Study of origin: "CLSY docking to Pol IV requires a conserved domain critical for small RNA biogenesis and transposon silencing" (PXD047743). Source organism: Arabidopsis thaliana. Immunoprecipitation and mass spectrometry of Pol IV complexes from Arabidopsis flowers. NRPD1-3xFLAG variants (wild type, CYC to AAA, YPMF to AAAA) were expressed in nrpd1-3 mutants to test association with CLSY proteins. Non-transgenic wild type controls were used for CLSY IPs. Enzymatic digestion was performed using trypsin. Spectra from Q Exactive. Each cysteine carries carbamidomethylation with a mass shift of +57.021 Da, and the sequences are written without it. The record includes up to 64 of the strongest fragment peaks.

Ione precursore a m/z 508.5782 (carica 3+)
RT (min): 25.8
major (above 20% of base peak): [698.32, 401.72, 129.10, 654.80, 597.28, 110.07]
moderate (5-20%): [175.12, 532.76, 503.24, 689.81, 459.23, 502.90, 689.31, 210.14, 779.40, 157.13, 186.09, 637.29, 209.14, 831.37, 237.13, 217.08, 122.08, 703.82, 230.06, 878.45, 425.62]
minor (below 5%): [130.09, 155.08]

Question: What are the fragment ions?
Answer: 175.12 (y1), 401.72 (y7^2+), 459.23 (y8^2+), 502.90 (precursor-NH3^3+), 503.24 (precursor-NH3^3+ iso1), 532.76 (y9^2+), 597.28 (y10^2+), 654.80 (y11^2+), 689.31 (y12-H2O^2+), 689.81 (y12-NH3^2+), 698.32 (y12^2+)

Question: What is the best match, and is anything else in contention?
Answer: KSDEFDGSNNRVR
Reliability: almost certain, 99%

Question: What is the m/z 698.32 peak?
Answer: m/z 698.32 is due to y12^2+, that is, the last 12 residues (SDEFDGSNNRVR), charge 2+.

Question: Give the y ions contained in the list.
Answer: y1, y7, y8, y9, y10, y11 and y12.

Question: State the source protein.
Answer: Probable methyltransferase PMT9 (At5g14430, Q8VZV7), residues 44 to 56; it is shared, with other genes numbering 1.